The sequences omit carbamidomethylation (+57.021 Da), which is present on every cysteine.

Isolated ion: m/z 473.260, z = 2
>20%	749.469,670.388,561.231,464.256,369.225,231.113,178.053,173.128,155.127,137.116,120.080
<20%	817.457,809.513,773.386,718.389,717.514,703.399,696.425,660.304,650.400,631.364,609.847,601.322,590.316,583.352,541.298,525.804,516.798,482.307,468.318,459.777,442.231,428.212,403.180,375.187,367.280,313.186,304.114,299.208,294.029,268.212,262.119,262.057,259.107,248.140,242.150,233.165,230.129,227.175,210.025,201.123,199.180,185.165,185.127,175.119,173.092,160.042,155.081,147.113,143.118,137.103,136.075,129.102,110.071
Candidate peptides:
- QFSTDVLK[Label:13C(6)15N(2)]: almost certain, 99%
Modifications: a heavy SILAC label on K8
Molecular formula: C36[13C]6H68N8[15N]2O14
Calculated mass: 944.5058 Da
Matched intensity: 32%
Cleavages seen: 7 of 7
Protein's organism: Homo sapiens
Peak labels: 120.08 is imm. F | 137.12 is y1-H2O+ | 155.13 is y1+ | 248.14 is a2+ | 259.11 is b2-NH3+ | 268.21 is y2+ | 304.11 is internal STD | 367.28 is y3+ | 403.18 is internal STDV | 464.26 is parent-H2O++ | 482.31 is y4+ | 561.23 is b5-H2O+ | 583.35 is y5+ | 660.30 is b6-H2O+ | 670.39 is y6+ | 773.39 is b7-H2O+ | 817.46 is y7+

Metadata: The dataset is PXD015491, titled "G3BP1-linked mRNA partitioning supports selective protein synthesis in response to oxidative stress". Organism of origin: Homo sapiens. The protease here was trypsin. The peptide ions were fragmented by HCD; the mass spectrometer was Orbitrap Fusion Lumos.